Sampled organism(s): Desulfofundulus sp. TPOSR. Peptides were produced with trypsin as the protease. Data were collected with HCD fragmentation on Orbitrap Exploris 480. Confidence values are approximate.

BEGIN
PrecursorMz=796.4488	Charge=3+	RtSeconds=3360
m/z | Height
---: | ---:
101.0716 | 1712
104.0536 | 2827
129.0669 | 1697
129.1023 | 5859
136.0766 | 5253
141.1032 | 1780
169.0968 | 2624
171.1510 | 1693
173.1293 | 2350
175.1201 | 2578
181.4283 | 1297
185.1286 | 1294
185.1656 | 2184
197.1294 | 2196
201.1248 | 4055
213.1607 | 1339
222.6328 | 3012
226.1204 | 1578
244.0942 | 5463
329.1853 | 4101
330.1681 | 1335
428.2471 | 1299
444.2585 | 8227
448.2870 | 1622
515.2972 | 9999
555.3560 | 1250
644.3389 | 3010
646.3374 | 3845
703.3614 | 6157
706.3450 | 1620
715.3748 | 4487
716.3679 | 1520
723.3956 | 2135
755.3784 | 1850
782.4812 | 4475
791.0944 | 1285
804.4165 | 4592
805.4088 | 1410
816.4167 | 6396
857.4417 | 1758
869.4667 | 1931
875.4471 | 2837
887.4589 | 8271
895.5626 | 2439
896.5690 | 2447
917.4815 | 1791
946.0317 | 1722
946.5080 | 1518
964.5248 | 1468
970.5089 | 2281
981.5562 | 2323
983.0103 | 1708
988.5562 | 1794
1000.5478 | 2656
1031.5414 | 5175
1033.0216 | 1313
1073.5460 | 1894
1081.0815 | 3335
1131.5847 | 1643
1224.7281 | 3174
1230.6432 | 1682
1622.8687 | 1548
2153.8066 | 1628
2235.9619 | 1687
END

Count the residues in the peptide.
Its length is 22 residues.

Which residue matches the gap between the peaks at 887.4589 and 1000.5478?
The separation is 113.0889, consistent with leucine or isoleucine (L/I) at residue mass 113.0841.

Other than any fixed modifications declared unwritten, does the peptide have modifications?
None to report.

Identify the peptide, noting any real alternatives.
KQDILLAIITDYIATAEPVGSR (high, 99%)

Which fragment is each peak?
* 515.2972 = y5
* 887.4589 = y9
* 136.0766 = Y immonium
* 715.3748 = y7
* 782.4812 = b7
* 1224.7281 = b11
* 644.3389 = y6
* 1000.5478 = y10
* 175.1201 = y1
* 896.5690 = b8 M+1
* 895.5626 = b8
* 101.0716 = Q immonium
* 448.2870 = b8++
* 330.1681 = int. ITD
* 555.3560 = b10++

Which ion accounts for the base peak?
The annotation at m/z 515.2972 is y5, which stands for the last 5 residues (PVGSR), charge 1+.